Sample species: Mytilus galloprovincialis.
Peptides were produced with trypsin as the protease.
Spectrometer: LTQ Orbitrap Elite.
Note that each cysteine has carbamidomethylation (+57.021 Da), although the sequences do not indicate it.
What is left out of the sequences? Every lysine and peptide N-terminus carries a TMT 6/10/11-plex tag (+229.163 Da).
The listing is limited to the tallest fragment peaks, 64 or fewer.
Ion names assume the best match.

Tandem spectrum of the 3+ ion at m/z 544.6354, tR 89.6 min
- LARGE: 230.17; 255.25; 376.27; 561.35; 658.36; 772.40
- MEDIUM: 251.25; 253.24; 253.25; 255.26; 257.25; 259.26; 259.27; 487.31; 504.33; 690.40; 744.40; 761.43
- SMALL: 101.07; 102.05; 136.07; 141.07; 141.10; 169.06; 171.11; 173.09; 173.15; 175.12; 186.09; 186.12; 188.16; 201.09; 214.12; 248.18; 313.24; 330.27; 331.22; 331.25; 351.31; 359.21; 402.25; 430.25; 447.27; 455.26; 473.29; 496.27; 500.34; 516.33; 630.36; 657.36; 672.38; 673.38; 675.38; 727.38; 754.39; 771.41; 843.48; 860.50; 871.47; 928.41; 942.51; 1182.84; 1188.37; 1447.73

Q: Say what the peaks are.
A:
* 101.07 = imm Q
* 102.05 = imm E
* 171.11 = internal-VA
* 173.09 = internal-AE-CO
* 186.09 = internal-GQ
* 186.12 = internal-NV-CO
* 201.09 = internal-AE
* 214.12 = internal-NV
* 230.17 = intact tag
* 331.22 = a1
* 359.21 = b1
* 376.27 = y1
* 402.25 = a2
* 430.25 = b2
* 487.31 = y2-NH3
* 504.33 = y2
* 561.35 = y3
* 630.36 = a4
* 658.36 = b4
* 672.38 = y4-H2O
* 690.40 = y4
* 744.40 = y5-NH3
* 754.39 = b5-H2O
* 761.43 = y5
* 772.40 = b5
* 843.48 = y6-NH3
* 860.50 = y6
* 871.47 = b6
* 942.51 = b7

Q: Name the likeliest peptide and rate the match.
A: EADINVAEGQK, 0.99

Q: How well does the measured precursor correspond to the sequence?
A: Calculated m/z 544.6383 implies an error of -5.4 ppm.

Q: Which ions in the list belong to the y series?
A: y1, y2, y3, y4, y5 and y6.

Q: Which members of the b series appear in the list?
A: b1, b2, b4, b5, b6 and b7.

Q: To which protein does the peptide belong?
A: Stomatin-like 2-like protein (AM593_06195, A0A3L5TTK6), residues 211 to 221; number of other genes with the same peptide: 2.